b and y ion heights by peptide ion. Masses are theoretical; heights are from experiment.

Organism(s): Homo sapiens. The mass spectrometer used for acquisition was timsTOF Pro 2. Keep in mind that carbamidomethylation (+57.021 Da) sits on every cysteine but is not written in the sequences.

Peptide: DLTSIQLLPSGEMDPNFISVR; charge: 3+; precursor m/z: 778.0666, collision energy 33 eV
• 330.166,44% (b3)
• 416.737,90% (y7++)
• 474.303,60% (y4)
• 530.282,33% (b5)
• 621.372,100% (y5)
• 658.341,84% (b6)
• 724.846,47% (y13++)
• 771.425,92% (b7)
• 832.468,32% (y7)
• 884.509,72% (b8)
• 947.495,55% (y8)
• 1052.541,23% (y19++)

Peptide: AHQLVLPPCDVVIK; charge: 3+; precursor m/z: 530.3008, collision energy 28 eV
• 209.103,24% (b2)
• 337.162,29% (b3)
• 450.246,24% (b4)
• 464.252,100% (y8++)
• 520.794,36% (y9++)
• 549.314,45% (b5)
• 662.398,36% (b6)
• 733.391,14% (y6)
• 830.444,22% (y7)
• 927.497,13% (y8)

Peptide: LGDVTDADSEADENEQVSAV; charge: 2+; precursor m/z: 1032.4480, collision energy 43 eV
• 276.155,63% (y3)
• 375.224,70% (y4)
• 385.208,41% (b4)
• 486.256,89% (b5)
• 503.282,68% (y5)
• 601.283,59% (b6)
• 632.325,16% (y6)
• 672.320,45% (b7)
• 787.347,94% (b8)
• 874.379,27% (b9)
• 875.411,100% (y8)
• 990.437,70% (y9)
• 1003.421,45% (b10)
• 1061.475,57% (y10)
• 1074.459,51% (b11)
• 1189.485,34% (b12)

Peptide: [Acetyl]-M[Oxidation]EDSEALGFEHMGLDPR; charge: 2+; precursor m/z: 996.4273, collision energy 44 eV
• 272.172,83% (y2)
• 521.155,84% (b4)
• 650.197,45% (b5)
• 688.345,45% (y6)
• 721.234,43% (b6)
• 834.319,53% (b7)
• 1101.515,100% (y9)
• 1158.536,57% (y10)
• 1271.620,54% (y11)

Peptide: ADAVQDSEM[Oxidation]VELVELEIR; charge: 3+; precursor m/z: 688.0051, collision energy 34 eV
• 288.203,100% (y2)
• 485.235,85% (b5)
• 530.330,7% (y4)
• 659.372,92% (y5)
• 688.361,80% (y11++)
• 758.441,65% (y6)
• 816.337,83% (b8)
• 871.525,43% (y7)
• 963.372,38% (b9)
• 1000.567,78% (y8)
• 1191.483,76% (b11)

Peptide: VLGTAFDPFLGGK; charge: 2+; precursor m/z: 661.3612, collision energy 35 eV
• 213.160,37% (b2)
• 261.156,39% (y3)
• 270.181,2% (b3)
• 371.229,33% (b4)
• 374.240,34% (y4)
• 442.266,41% (b5)
• 521.308,35% (y5)
• 589.334,12% (b6)
• 618.361,92% (y6)
• 704.361,21% (b7)
• 733.388,59% (y7)
• 880.456,100% (y8)
• 948.483,17% (b9)
• 951.493,48% (y9)
• 1052.541,14% (y10)
• 1061.567,26% (b10)
• 1109.563,15% (y11)
• 1118.588,15% (b11)
• 1222.647,23% (y12)

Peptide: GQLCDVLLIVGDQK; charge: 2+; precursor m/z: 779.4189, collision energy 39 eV
• 299.171,41% (b3)
• 390.198,63% (y3)
• 447.220,86% (y4)
• 459.202,43% (b4)
• 546.288,100% (y5)
• 574.229,35% (b5)
• 659.372,68% (y6)
• 673.297,31% (b6)
• 772.456,36% (y7)
• 786.381,33% (b7)
• 885.540,75% (y8)
• 899.466,28% (b8)
• 984.609,39% (y9)
• 1099.636,27% (y10)
• 1111.618,31% (b10)
• 1259.666,57% (y11)

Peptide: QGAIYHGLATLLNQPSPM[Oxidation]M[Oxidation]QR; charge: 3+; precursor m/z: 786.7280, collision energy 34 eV
• 439.697,13% (y7++)
• 506.764,79% (b10++)
• 533.272,42% (b5)
• 560.747,80% (y9++)
• 597.248,70% (y4)
• 676.870,74% (b13++)
• 740.899,45% (b14++)
• 781.333,42% (y6)
• 832.941,51% (b16++)
• 878.386,84% (y7)
• 1012.521,34% (b10)
• 1120.487,100% (y9)
• 1238.689,66% (b12)

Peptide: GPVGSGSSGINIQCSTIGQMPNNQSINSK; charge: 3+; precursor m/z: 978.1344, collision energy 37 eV
• 348.188,33% (y3)
• 398.203,49% (b5)
• 501.254,79% (y9++)
• 548.304,100% (y5)
• 566.774,73% (y10++)
• 629.289,73% (b8)
• 630.804,81% (y11++)
• 659.314,87% (y12++)
• 676.362,40% (y6)
• 715.856,80% (y13++)
• 790.405,33% (y7)
• 799.394,67% (b10)
• 889.912,34% (y16++)
• 913.437,69% (b11)
• 1001.501,55% (y9)
• 1026.521,40% (b12)
• 1132.542,39% (y10)
• 1260.600,42% (y11)
• 1317.622,20% (y12)
• 1502.690,66% (b16)
• 1618.785,19% (y15)

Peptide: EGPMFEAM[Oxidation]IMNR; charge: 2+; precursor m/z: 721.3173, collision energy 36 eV
• 284.124,34% (b3)
• 289.162,46% (y2)
• 415.165,26% (b4)
• 420.202,50% (y3)
• 533.286,77% (y4)
• 562.233,21% (b5)
• 680.322,38% (y5)
• 691.276,29% (b6)
• 751.359,77% (y6)
• 762.313,15% (b7)
• 880.402,100% (y7)
• 909.348,28% (b8)
• 1022.432,18% (b9)
• 1027.470,60% (y8)
• 1153.473,18% (b10)
• 1158.510,22% (y9)

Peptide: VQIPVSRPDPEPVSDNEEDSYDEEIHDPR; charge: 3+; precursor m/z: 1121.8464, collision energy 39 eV
• 272.172,46% (y2)
• 637.342,30% (y5)
• 766.384,26% (y6)
• 992.552,42% (b9)
• 1218.648,5% (b11)
• 1512.161,100% (y26++)

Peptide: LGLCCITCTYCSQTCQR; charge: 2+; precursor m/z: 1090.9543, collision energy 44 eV
• 463.208,48% (y3)
• 564.256,44% (y4)
• 692.314,100% (y5)
• 717.342,82% (b6)
• 779.346,99% (y6)
• 818.390,99% (b7)
• 1363.519,34% (y10)
• 1464.566,29% (y11)

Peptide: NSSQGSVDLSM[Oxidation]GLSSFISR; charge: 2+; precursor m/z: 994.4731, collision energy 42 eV
• 262.151,51% (y2)
• 375.235,41% (y3)
• 474.194,63% (b5)
• 522.303,51% (y4)
• 609.336,57% (y5)
• 660.295,47% (b7)
• 696.367,100% (y6)
• 775.322,44% (b8)
• 866.473,69% (y8)
• 888.406,47% (b9)
• 1013.508,39% (y9)
• 1100.541,58% (y10)
• 1292.579,22% (b13)
• 1328.651,36% (y12)

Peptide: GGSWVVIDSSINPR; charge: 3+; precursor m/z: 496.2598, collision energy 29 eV
• 272.172,35% (y2)
• 386.215,24% (y3)
• 487.230,65% (b5)
• 499.299,62% (y4)
• 586.298,53% (b6)
• 586.331,93% (y5)
• 673.363,100% (y6)
• 699.382,23% (b7)
• 788.390,56% (y7)
• 814.409,30% (b8)
• 901.441,15% (b9)
• 901.474,26% (y8)
• 1000.542,21% (y9)